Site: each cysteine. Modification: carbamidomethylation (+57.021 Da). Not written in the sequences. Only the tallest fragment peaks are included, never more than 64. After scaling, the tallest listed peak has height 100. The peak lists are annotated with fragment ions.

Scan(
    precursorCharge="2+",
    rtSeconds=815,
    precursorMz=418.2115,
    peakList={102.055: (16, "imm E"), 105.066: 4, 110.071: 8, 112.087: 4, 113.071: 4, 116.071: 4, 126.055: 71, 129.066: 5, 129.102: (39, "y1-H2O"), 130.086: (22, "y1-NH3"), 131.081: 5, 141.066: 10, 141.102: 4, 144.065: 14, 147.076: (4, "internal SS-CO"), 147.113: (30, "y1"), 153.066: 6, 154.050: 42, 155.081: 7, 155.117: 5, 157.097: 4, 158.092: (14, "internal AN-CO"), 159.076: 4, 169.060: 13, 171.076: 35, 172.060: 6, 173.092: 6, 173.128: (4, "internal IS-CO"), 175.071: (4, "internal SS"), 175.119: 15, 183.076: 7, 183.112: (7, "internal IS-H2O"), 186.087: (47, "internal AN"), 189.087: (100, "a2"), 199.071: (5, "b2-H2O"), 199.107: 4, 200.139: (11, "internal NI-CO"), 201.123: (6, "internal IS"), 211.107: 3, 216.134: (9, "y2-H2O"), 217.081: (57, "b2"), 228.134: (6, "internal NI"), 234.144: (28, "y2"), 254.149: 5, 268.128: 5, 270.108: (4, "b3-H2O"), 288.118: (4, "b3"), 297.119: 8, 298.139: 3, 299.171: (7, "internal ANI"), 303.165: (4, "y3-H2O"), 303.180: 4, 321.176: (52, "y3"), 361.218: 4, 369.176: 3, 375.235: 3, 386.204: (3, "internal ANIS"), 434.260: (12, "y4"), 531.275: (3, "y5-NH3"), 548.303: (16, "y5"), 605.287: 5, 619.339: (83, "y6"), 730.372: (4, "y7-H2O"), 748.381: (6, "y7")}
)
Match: SEANISSK
Confidence: confident, 99%
Chemical formula: C33H58N10O15
Theoretical neutral mass: 834.4083 Da
Explained intensity: 65%
Cleavages seen: 7 of 7
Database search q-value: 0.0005

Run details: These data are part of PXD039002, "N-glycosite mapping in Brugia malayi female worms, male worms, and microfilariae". The sample was obtained from Brugia malayi. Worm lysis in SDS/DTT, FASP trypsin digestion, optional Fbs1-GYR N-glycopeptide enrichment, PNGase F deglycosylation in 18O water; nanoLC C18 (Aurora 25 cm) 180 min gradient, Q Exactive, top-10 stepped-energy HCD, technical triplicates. Experimental condition: material: microfilariae; time: microfilariae; treatment: PNGase F deglycosylation in 18O water; extract: total tryptic peptides (no enrichment). Proteins were cut into peptides with trypsin. Fragmentation by HCD; spectra measured on Q Exactive.